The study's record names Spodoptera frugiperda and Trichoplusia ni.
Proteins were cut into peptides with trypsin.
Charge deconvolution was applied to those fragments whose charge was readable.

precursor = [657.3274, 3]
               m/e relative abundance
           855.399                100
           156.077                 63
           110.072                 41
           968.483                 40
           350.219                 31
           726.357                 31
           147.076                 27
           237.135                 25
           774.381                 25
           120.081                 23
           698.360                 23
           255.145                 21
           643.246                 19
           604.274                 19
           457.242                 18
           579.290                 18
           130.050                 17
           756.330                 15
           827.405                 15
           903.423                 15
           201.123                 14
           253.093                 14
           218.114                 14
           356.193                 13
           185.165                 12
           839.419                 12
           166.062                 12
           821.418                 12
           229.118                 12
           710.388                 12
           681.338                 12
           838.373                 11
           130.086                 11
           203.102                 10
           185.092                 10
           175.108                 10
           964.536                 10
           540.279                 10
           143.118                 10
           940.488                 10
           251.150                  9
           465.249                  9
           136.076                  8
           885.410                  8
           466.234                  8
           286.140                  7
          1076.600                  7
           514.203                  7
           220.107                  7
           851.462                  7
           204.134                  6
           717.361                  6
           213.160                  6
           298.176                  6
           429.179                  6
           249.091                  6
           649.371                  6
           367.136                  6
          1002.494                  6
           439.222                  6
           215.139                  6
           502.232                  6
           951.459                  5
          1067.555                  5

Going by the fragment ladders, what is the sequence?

The precursor's neutral mass is 1968.960 Da, given m/z 657.3274 and charge 3+.

The y series goes from the C-terminus, and its starting value is water plus a proton (19.018):
y1 156.077: +137.059 = H
y2 255.145: +99.068 = V
y3 356.193: +101.048 = T
y4 457.242: +101.049 = T
y5 604.274: +147.032 = M(+15.99)
y6 717.361: +113.087 = L/I
y7 774.381: +57.020 = G
y8 903.423: +129.042 = E
y9 1002.494: +99.071 = V
Difference between MH+ and the last y ion: 967.47 = a gap, left open

Reading the b ions from the N-terminus, with a proton (1.007) as the start:
b2 213.160: +212.153 = possibly L/I + V
b3 350.219: +137.059 = H
b4 465.249: +115.030 = D
b5 579.290: +114.041 = N
b6 726.357: +147.067 = F
b7 855.399: +129.042 = E
b8 968.483: +113.084 = L/I
b9 1067.555: +99.072 = V

These singly charged ions give only part of the sequence: <gap 212.153>HDNFELVEGLM[+15.9949]TTVH. Each L may be isoleucine.

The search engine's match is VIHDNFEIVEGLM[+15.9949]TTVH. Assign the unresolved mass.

212.153 Da is VI, whose residues add up to 212.152.
Calculated mass 1968.962 Da; observed 1968.960 Da.

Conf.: 99%
Ions assigned: 110.072: H immonium, 120.081: F immonium, 156.077: y_1, 175.108: int TT-CO, 185.092: int TT-H2O, 185.165: a_2, 201.123: int TV, 203.102: int TT, 213.160: b_2, 229.118: int VE, 237.135: y_2-H2O, 249.091: int M[+15.9949]T, 251.150: int IH, 253.093: int HD, 255.145: y_2, 286.140: int VEG, 350.219: b_3, 356.193: y_3, 367.136: int HDN, 457.242: y_4, 465.249: b_4, 514.203: int HDNF, 540.279: y_5-CH4SO, 579.290: b_5, 604.274: y_5, 698.360: a_6, 710.388: y_7-CH4SO, 717.361: y_6, 726.357: b_6, 774.381: y_7, 827.405: a_7, 838.373: b_7-NH3, 855.399: b_7, 885.410: y_8-H2O, 903.423: y_8, 940.488: a_8, 951.459: b_8-NH3, 968.483: b_8, 1002.494: y_9, 1067.555: b_9